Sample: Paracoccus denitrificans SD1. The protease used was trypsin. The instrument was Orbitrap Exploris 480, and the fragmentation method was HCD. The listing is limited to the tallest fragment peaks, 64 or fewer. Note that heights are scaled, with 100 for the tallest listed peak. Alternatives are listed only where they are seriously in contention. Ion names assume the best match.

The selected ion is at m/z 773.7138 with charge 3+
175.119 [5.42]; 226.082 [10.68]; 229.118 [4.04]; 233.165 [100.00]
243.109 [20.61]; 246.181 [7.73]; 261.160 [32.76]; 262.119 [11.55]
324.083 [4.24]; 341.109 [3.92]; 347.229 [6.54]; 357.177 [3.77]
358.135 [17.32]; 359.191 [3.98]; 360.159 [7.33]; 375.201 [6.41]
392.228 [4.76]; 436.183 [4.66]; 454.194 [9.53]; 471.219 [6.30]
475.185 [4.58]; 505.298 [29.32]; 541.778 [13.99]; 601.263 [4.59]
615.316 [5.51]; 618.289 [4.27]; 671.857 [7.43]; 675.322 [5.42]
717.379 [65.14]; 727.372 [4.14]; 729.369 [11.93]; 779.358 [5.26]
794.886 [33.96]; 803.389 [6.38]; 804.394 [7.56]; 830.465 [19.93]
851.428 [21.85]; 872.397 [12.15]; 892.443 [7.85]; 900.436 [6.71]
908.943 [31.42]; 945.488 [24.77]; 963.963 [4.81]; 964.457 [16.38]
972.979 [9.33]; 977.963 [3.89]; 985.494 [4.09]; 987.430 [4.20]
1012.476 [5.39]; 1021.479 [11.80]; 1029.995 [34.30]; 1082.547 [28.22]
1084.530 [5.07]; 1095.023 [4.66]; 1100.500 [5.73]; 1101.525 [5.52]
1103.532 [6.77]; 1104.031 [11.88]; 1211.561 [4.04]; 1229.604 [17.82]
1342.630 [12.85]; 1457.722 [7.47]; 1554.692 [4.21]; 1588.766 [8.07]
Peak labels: [(246.181, "y2 +VK"), (347.229, "y3 +T"), (505.298, "y5 +GT"), (717.379, "y7 +PN[Deamidated]"), (359.191, "y7++"), (830.465, "y8 +I"), (945.488, "y9 +D"), (1082.547, "y10 +H"), (541.778, "y10++"), (1229.604, "y11 +F"), (615.316, "y11++"), (671.857, "y12++ +L"), (1457.722, "y13 +D"), (729.369, "y13++"), (1588.766, "y14 +M"), (794.886, "y14++"), (851.428, "y15++ +I"), (908.943, "y16++ +D"), (972.979, "y17++ +Q"), (1029.995, "y18++ +N"), (1103.532, "y19++ +F"), (261.160, "b2 +LF"), (375.201, "b3 +N"), (618.289, "b5 +QD"), (900.436, "y16-NH3++"), (963.963, "y17-H2O++"), (964.457, "y17-NH3++"), (1021.479, "y18-NH3++"), (1095.023, "y19-NH3++"), (601.263, "b5-NH3"), (977.963, "b17-H2O++"), (233.165, "a2"), (229.118, "int. DI"), (243.109, "int. NQ"), (262.119, "int. FN"), (357.177, "int. QDI"), (358.135, "int. NQD"), (360.159, "int. DIM"), (471.219, "int. NQDI"), (475.185, "int. DIMD"), (1104.031, "y19++ 13C")]
Peptide call: LFNQDIMDLFHDIPN[Deamidated]GTTVK (confidence 98%)
PTMs: deamidation on N15
Formula: C104H159N25O33S
Matched intensity: 83%
Cleavages seen: 16 of 19
Organism: Paracoccus denitrificans
Order not shown by the fragments: P14-N15, G16-T17, V19-K20